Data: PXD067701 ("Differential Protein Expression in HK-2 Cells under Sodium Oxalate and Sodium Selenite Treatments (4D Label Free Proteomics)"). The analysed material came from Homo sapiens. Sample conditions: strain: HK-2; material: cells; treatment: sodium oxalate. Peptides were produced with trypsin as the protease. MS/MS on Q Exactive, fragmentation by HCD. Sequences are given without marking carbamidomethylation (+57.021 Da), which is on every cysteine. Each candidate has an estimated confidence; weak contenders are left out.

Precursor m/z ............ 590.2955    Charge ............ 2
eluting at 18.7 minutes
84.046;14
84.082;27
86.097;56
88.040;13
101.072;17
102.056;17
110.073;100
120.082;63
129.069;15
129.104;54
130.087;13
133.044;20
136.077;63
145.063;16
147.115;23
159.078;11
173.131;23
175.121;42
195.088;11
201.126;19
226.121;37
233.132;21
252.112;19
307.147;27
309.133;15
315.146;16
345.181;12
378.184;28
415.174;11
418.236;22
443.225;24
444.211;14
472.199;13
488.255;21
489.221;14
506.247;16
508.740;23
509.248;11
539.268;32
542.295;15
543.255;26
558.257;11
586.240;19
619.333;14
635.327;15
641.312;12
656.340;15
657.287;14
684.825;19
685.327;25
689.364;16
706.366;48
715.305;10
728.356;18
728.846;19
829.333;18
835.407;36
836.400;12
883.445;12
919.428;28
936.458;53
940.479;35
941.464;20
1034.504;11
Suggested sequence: GSVTESIQACK, 50%; else GSVTESLQACK, 50%
These differ only by I and L, which have the same mass.
Neutral mass: 1178.576 Da
Assignments under the best match: 84.05 -> immonium E-H2O, 84.08 -> immonium K-NH3, 86.10 -> immonium L/I, 101.07 -> immonium Q, 102.06 -> immonium E, 129.10 -> y1-H2O+, 130.09 -> y1-NH3+, 133.04 -> immonium C(cam), 145.06 -> b2+, 147.12 -> y1+, 226.12 -> b3-H2O+, 307.15 -> y2+, 345.18 -> b4+, 378.18 -> y3+, 489.22 -> y4-NH3+, 506.25 -> y4+, 543.26 -> b6-H2O+, 619.33 -> y5+, 656.34 -> b7-H2O+, 706.37 -> y6+, 835.41 -> y7+, 919.43 -> y8-NH3+, 936.46 -> y8+